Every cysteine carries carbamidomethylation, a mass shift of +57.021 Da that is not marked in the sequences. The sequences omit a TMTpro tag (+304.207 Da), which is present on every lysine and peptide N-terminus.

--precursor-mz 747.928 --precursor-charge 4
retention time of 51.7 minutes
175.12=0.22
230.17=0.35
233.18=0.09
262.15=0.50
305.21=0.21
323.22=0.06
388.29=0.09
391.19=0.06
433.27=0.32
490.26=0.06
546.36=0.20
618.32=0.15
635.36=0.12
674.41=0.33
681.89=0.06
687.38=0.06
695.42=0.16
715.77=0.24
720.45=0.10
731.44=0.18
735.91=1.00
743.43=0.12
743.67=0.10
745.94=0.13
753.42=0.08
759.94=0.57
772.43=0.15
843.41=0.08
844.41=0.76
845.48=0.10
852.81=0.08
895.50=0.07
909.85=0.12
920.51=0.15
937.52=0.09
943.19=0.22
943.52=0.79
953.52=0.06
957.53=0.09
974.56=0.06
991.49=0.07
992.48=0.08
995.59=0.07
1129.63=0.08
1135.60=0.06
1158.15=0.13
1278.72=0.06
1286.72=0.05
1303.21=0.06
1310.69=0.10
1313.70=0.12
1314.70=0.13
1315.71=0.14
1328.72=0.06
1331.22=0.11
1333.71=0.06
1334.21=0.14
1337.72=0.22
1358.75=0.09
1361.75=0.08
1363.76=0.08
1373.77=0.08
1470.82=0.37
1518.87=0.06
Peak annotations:
175.12 → y1
262.15 → y2
305.21 → intact tag
391.19 → y3
433.27 → b1
490.26 → y4
546.36 → b2
618.32 → y5
674.41 → b3
687.38 → y9^2+
695.42 → b7^2+
715.77 → b11^3+
731.44 → b4
735.91 → y10^2+
743.43 → prec-18^4+
743.67 → prec-17^4+
753.42 → y14^3+
759.94 → b8^2+
772.43 → y15^3+
844.41 → y7
852.81 → y17^3+
909.85 → b16^3+
957.53 → b6
1129.63 → y14^2+
1158.15 → y15^2+
1278.72 → y17^2+
1373.77 → y9
1470.82 → y10
1518.87 → b8
Proposed sequence: QLQGPEKEPPKPEQVESR
Assignment confidence: almost certain, 99%
Elemental formula: C113[13C]21H221N29[15N]6O40; Calculated monoisotopic mass: 2987.6862 Da; Explained intensity: 60%; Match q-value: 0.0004; Source protein: Perilipin-3 (PLIN3, O60664); Taxon: Homo sapiens; Order taken from the database: P5-E6, P10-K11, P12-E13

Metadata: Biological source: Homo sapiens. Enzyme used for proteolysis: trypsin. Mass spectrometer Orbitrap Exploris 480, fragmentation HCD.